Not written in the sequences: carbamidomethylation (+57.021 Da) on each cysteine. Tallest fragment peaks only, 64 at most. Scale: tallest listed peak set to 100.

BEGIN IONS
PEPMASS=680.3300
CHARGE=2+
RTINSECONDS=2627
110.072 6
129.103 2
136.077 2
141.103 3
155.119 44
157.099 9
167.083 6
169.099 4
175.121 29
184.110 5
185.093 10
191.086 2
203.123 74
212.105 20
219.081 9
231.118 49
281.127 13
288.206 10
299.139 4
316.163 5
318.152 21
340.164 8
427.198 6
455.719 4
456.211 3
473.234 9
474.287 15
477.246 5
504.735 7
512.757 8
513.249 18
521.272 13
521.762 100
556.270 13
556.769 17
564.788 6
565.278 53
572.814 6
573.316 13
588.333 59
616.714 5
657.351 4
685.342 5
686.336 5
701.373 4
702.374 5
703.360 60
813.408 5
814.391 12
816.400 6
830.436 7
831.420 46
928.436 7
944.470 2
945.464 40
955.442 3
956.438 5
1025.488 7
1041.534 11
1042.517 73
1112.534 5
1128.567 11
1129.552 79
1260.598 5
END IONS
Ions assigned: 157.099 -> internal SP-CO, 167.083 -> internal SP-H2O, 175.121 -> y1, 184.110 -> internal PN-CO, 185.093 -> internal SP, 191.086 -> internal MS-CO, 203.123 -> a2, 212.105 -> internal PN, 219.081 -> internal MS, 231.118 -> b2, 281.127 -> internal SPN-H2O, 288.206 -> y2, 299.139 -> internal SPN, 318.152 -> b3, 340.164 -> internal PNQ, 427.198 -> internal SPNQ, 473.234 -> y7++, 474.287 -> y3, 513.249 -> y8-NH3++, 521.762 -> y8++, 556.270 -> y9-H2O++, 556.769 -> y9-NH3++, 565.278 -> y9++, 588.333 -> y4, 686.336 -> y5-NH3, 703.360 -> y5, 814.391 -> y6-NH3, 831.420 -> y6, 928.436 -> y7-NH3, 945.464 -> y7, 1025.488 -> y8-NH3, 1042.517 -> y8, 1129.552 -> y9, 1260.598 -> y10
Best candidate: VMSPNQN(deam)NWLR
Match probability: 0.95
Runners-up: none close
Modifications: deamidation on N7; Mass error: +3.9 ppm; Bonds covered: 10 of 10; Protein match: Ephrin type-A receptor 8 (EPHA8, P29322); Location: 75-85; Species: Homo sapiens; Precursor neutral mass: 1358.645 Da; Order not fixed by the main ion series: none

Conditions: The sample was sourced from Homo sapiens. These are HCD spectra.